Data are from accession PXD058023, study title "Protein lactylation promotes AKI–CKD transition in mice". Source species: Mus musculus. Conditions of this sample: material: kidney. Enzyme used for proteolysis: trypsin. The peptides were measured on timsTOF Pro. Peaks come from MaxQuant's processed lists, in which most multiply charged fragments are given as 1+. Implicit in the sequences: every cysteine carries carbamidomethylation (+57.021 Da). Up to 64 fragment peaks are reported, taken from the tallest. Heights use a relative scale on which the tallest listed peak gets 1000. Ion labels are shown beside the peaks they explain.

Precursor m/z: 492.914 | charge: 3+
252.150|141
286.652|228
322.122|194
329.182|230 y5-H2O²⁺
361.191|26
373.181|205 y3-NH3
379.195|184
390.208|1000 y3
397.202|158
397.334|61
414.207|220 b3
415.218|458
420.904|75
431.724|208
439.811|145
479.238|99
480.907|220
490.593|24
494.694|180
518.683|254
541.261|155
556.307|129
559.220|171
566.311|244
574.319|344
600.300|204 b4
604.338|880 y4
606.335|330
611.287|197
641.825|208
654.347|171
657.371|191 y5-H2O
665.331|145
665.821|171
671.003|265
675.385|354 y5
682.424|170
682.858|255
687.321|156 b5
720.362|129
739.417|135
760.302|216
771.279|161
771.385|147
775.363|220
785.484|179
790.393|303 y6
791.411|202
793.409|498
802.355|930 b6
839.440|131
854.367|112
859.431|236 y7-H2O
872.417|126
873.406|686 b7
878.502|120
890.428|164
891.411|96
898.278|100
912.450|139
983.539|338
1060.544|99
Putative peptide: HIYWSDAK[hydroxyisobutyryl]SQR (fairly confident)
Mods: hydroxyisobutyrylation on K8
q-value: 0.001